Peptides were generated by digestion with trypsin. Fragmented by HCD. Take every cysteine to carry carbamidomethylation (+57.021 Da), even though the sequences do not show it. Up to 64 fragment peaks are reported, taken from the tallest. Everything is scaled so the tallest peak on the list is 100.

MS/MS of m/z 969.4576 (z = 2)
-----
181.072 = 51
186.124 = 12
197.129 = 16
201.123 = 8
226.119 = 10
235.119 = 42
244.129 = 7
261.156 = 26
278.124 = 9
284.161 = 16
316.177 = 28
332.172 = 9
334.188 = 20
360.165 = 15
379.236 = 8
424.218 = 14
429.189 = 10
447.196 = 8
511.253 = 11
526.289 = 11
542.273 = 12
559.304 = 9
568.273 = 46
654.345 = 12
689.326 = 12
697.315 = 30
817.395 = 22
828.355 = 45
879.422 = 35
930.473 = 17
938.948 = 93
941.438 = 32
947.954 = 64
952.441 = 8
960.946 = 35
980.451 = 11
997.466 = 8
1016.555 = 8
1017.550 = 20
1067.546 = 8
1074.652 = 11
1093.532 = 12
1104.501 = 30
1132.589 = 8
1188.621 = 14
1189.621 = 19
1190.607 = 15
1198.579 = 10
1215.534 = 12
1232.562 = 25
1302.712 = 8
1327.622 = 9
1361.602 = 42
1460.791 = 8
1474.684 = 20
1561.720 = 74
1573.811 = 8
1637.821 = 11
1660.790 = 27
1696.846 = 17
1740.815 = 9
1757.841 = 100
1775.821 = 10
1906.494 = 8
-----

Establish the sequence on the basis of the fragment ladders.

Given a precursor m/z of 969.4576 and a charge of 2+, the neutral mass equals 1936.901 Da.

Reading from the C-terminal end, the y series starts at water plus a proton (19.018):
y2 261.156: +242.138 = a gap that fits E + L/I, or K + N (order open)
y3 424.218: +163.062 = Y
y4 511.253: +87.035 = S
y5 568.273: +57.020 = G
y6 697.315: +129.042 = E
y7 828.355: +131.040 = M
y8 941.438: +113.083 = L/I
y9 1104.501: +163.063 = Y
y10 1232.562: +128.061 = Q
y11 1361.602: +129.040 = E
y12 1474.684: +113.082 = L/I
y13 1561.720: +87.036 = S
y14 1660.790: +99.070 = V
y15 1757.841: +97.051 = P
From the final y ion to the whole peptide (MH+): 180.07 = H with the terminal +43.01

From a start of one proton (1.007), the b ions read from the N-terminal end:
b1 181.072: +180.065 = H with the terminal +43.01
b2 278.124: +97.052 = P
b? 997.466: +719.342 = a gap, left open

Partial sequence: [Carbamyl]-HPVSLEQYLMEGSY[242.138]. Any L could be I.

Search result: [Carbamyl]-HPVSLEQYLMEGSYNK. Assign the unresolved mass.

242.138 = NK (calculated 242.138)
Peptide mass: 1936.899 Da (calculated).

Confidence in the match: 99%
Peak labels: {"261.156": "y2", "424.218": "y3", "511.253": "y4", "568.273": "y5", "697.315": "y6", "828.355": "y7", "941.438": "y8", "1104.501": "y9", "1232.562": "y10", "1361.602": "y11", "1474.684": "y12", "1561.720": "y13", "1660.790": "y14", "1757.841": "y15", "879.422": "y15²⁺", "181.072": "b1", "278.124": "b2", "997.466": "b8", "244.129": "y2-NH3", "1215.534": "y10-NH3", "1740.815": "y15-NH3", "559.304": "b5-H2O", "980.451": "b8-NH3", "1093.532": "b9-NH3", "960.946": "precursor-NH3²⁺", "197.129": "PV internal", "201.123": "SL internal", "284.161": "PVS internal", "526.289": "PVSLE internal", "654.345": "PVSLEQ internal"}